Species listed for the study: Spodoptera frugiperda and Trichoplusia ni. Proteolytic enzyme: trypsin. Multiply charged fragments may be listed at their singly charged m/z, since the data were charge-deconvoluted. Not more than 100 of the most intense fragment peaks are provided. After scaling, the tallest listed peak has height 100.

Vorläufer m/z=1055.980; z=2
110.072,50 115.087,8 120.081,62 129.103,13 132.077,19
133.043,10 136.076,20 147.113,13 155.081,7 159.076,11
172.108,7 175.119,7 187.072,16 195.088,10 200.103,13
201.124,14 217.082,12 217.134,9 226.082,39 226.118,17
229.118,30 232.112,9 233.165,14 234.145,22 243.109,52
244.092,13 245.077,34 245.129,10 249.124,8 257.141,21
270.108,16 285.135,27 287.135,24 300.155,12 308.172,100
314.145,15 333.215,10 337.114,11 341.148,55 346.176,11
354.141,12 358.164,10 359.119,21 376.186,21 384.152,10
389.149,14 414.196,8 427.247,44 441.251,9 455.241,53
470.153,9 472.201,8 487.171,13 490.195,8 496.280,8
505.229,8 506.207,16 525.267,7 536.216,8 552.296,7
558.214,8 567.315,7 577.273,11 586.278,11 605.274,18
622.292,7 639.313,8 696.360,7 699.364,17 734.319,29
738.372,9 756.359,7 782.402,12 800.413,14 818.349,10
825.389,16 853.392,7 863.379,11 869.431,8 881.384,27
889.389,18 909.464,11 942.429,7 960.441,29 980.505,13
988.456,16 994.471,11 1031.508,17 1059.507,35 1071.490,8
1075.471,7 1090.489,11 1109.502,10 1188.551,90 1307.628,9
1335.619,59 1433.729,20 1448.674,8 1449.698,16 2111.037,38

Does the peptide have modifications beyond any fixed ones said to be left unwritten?
Yes, record carbamidomethylation on C8.

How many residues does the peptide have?
18 residues in total.

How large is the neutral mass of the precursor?
Using (m/z − 1.00728) × 2, the mass is 2109.945 Da.

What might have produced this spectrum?
- IGHFPFTC[+57.0215]VEFLDENQAS 99%

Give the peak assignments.
110.07 = immonium H, 120.08 = immonium F, 133.04 = immonium C(cam), 159.08 = y2-H2O, 287.14 = y3-H2O, 308.17 = b3, 314.15 = internal NQA, 346.18 = internal PFT, 358.16 = internal LDE, 359.12 = internal DEN, 376.19 = internal VEF, 389.15 = internal C[+57.0215]VE, 427.25 = a4, 455.24 = b4, 472.20 = internal LDEN, 490.20 = internal TC[+57.0215]VE, 505.23 = internal EFLD, 506.21 = internal PFTC[+57.0215], 536.22 = internal C[+57.0215]VEF, 552.30 = b5, 605.27 = internal PFTC[+57.0215]V, 699.36 = b6, 734.32 = internal PFTC[+57.0215]VE, 782.40 = b7-H2O, 800.41 = b7, 942.43 = b8-H2O, 960.44 = b8, 1031.51 = a9, 1059.51 = b9, 1188.55 = b10, 1307.63 = a11, 1335.62 = b11

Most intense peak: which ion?
At m/z 308.172: b3, corresponding to the first 3 residues (IGH), charge 1+.

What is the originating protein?
Adapter molecule Crk (LOC118280697, A0A9R0DJG1, Spodoptera frugiperda), residues 272 to 289 (shared; other genes: 1).